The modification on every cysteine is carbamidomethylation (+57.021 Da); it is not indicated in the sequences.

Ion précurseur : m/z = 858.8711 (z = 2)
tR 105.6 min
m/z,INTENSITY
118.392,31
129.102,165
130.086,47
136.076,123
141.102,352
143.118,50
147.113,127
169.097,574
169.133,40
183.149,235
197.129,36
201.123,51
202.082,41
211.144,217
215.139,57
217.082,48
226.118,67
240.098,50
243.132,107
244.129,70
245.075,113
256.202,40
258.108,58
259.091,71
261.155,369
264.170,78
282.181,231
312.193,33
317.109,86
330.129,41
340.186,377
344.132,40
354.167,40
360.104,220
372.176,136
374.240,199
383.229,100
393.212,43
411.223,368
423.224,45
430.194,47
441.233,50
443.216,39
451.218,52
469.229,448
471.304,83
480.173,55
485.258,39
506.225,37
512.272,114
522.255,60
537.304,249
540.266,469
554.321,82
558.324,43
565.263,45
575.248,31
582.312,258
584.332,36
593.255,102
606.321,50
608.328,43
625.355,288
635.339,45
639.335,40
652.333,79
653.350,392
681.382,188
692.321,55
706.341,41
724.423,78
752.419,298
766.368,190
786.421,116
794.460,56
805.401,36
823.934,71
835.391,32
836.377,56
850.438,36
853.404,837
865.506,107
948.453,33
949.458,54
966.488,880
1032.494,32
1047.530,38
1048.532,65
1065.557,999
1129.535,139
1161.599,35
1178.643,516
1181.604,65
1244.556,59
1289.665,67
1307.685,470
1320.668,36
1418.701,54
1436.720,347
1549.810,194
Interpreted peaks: y1-H2O (129.102) | y1-NH3 (130.086) | y1 (147.113) | a2 (217.082) | y2-NH3 (244.129) | b2 (245.075) | y2 (261.155) | b3 (360.104) | y3 (374.240) | y8++ (451.218) | y5 (558.324) | y10++ (565.263) | y7 (786.421) | y9 (1032.494) | y10 (1129.535) | y11 (1244.556)
Top candidate: DEDIDPMDPMSPLNK
P(correct): 90%
Mods: none; Formula: C71H113N17O28S2; Theoretical neutral mass: 1715.7382 Da; Explained intensity: 13%; Bonds covered: 11 of 14; Precursor neutral mass: 1715.728 Da; Residues the ladder does not order: D1-E2, P9-M10, S11-P12

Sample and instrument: The proteins underwent trypsin digestion. The experiment used HCD for fragmentation.